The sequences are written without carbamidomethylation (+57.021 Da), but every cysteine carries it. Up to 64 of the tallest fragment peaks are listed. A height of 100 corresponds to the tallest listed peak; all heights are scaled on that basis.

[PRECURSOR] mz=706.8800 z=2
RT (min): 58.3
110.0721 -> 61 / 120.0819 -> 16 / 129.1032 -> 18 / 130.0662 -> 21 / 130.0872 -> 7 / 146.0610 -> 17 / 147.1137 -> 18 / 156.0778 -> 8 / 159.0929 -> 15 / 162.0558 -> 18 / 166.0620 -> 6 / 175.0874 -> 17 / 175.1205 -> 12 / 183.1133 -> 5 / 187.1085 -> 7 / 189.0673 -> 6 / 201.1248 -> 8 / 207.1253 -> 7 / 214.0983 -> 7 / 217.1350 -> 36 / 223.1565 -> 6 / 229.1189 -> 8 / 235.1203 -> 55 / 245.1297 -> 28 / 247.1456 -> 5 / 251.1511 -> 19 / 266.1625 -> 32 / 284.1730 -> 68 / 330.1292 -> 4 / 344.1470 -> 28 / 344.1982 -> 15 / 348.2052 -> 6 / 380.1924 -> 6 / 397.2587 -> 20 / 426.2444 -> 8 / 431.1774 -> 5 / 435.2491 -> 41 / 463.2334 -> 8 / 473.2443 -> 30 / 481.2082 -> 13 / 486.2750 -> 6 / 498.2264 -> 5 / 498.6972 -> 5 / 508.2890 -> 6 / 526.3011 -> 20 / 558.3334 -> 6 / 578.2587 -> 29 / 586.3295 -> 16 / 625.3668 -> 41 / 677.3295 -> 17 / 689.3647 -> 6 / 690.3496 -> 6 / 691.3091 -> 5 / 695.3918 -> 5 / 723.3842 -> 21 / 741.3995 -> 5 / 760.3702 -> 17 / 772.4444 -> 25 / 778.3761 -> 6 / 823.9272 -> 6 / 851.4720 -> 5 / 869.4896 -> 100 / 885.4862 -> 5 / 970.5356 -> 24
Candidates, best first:
1. LDDVTPFVELHK [firm]
PTMs: none | Monoisotopic mass: 1411.7347 Da | Matched intensity: 68% | Taxon: Homo sapiens
Peak labels: 110.0721: immonium H; 120.0819: immonium F; 129.1032: y1-H2O; 130.0872: y1-NH3; 147.1137: y1; 201.1248: a2; 217.1350: internal-PF-CO; 223.1565: internal-LH-CO; 229.1189: b2; 245.1297: internal-PF; 247.1456: internal-FV; 251.1511: internal-LH; 266.1625: y2-H2O; 284.1730: y2; 330.1292: internal-DDV; 344.1470: b3; 344.1982: internal-PFV; 380.1924: internal-ELH; 397.2587: y3; 426.2444: y7-H2O 2+; 431.1774: internal-DDVT; 435.2491: y7 2+; 473.2443: internal-PFVE; 508.2890: y4-H2O; 526.3011: y4; 586.3295: internal-PFVEL; 625.3668: y5; 723.3842: internal-PFVELH; 772.4444: y6; 851.4720: y7-H2O; 869.4896: y7; 970.5356: y8

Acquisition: Sample organism: Homo sapiens. Tandem mass spectra were obtained by HCD.